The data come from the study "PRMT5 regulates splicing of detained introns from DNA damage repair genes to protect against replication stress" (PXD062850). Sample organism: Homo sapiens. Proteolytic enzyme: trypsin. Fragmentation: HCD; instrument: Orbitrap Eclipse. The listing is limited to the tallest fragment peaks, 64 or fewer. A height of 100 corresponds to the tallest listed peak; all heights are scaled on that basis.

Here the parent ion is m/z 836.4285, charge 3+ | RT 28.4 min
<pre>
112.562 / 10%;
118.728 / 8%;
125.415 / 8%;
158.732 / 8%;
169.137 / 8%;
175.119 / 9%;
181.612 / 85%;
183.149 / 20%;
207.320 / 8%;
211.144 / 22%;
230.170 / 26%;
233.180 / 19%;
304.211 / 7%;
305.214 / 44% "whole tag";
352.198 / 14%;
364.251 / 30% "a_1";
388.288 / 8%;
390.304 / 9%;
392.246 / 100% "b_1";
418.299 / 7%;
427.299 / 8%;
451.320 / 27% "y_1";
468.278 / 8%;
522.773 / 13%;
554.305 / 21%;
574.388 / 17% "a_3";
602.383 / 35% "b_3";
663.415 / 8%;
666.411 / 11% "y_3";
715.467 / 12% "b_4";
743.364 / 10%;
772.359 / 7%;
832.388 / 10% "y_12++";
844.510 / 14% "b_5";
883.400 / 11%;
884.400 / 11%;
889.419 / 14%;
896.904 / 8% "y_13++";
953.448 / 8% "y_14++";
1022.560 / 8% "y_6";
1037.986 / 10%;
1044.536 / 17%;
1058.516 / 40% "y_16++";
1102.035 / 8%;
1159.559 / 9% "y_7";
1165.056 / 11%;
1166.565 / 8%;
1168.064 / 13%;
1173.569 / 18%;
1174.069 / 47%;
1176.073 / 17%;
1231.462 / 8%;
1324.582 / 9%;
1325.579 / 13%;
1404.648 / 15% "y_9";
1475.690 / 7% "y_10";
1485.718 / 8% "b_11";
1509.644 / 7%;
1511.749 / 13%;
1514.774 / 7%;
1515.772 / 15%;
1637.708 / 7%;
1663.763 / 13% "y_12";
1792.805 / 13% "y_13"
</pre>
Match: (+304.21)-SPLIESTANMDNNQSQK(+304.21) plus a sodium ion in place of a proton (+21.982 Da), site not determined
Conf.: 0.90
Protein: Protein phosphatase 1 regulatory subunit 12A (PPP1R12A, O14974); Taxon: Homo sapiens; Neutral mass: 2506.264 Da